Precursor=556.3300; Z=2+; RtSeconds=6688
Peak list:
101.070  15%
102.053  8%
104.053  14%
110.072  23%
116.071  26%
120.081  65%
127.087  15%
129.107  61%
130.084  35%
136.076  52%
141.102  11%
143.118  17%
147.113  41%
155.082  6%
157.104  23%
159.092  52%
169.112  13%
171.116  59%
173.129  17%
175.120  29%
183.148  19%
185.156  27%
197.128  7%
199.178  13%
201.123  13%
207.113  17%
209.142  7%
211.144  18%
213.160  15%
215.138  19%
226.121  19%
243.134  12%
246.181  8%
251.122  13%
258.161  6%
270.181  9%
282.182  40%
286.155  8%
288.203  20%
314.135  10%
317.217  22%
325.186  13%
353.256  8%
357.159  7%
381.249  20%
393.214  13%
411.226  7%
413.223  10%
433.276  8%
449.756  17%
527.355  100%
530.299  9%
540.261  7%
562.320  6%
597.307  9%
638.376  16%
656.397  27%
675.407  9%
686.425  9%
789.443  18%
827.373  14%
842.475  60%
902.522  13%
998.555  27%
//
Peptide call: LGVWEPLAVK (confident)
PTMs: none
Molecular formula: C54H86N12O13
Error: +1.5 ppm
Share of listed intensity explained: 33%
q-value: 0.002
Organism: Gallus gallus
Residues whose order the peaks leave open: L1-V3, P6-L7
Fragment matches:
147.113 y1
246.181 y2
317.217 y3
527.355 y5
656.397 y6
842.475 y7
270.181 b3
130.084 y1-NH3
143.118 a2
282.182 PLA internal
381.249 PLAV internal
411.226 EPLA internal
159.092 immonium W

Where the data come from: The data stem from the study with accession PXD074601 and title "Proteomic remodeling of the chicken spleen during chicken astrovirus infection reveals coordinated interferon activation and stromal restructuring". This one is from Gallus gallus. Conditions of this sample: strain: specific-pathogen-free White Leghorn; material: spleen; time: 4 days post-infection. The proteins were cleaved with trypsin. For these measurements the instrument was Q Exactive.